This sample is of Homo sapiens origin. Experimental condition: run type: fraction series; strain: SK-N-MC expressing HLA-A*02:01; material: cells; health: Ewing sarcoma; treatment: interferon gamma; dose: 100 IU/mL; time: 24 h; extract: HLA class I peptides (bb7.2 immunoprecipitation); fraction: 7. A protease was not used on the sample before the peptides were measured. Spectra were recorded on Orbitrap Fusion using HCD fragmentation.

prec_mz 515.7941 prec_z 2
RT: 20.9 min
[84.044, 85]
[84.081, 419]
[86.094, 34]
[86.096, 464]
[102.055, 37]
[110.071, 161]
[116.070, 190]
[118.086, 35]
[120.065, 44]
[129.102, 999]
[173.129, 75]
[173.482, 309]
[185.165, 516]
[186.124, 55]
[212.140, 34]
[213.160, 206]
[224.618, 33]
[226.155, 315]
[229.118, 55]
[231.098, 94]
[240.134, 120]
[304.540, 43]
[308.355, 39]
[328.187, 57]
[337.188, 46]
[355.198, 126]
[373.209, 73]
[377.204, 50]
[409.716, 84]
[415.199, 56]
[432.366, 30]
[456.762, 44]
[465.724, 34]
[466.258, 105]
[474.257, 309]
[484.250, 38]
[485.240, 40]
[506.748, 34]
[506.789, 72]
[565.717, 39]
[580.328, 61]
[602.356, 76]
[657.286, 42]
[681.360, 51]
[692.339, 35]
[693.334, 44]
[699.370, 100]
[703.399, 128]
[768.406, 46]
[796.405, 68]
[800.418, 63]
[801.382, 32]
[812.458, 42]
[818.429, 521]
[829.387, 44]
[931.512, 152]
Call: VLDTKPKET
Confidence: 99%
Could also be: none in contention
Modified residues: none; Elemental formula: C45H79N11O16; Calculated mass: 1029.5706 Da; Precursor error: +2.9 ppm; Share of listed intensity explained: 57%; Cleavages seen: 7 of 8; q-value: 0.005; From protein: Chloride channel CLIC-like protein 1 (CLCC1, Q96S66); Organism: Homo sapiens
Ions assigned:
| m/z | ion |
|---|---|
| 120.07 | y1 |
| 377.20 | y3 |
| 474.26 | y4 |
| 602.36 | y5 |
| 703.40 | y6 |
| 818.43 | y7 |
| 409.72 | y7(2+) |
| 931.51 | y8 |
| 466.26 | y8(2+) |
| 213.16 | b2 |
| 328.19 | b3 |
| 102.06 | y1-18 |
| 231.10 | y2-18 |
| 229.12 | y4-17(2+) |
| 800.42 | y7-18 |
| 185.17 | a2 |
| 506.79 | prec-18(2+) |
| 226.16 | KP internal |
| 337.19 | PKE-18 internal |
| 355.20 | PKE internal |
| 84.04 | Imm-E-18 |
| 84.08 | Imm-K-17 |
| 86.10 | Imm-L/I |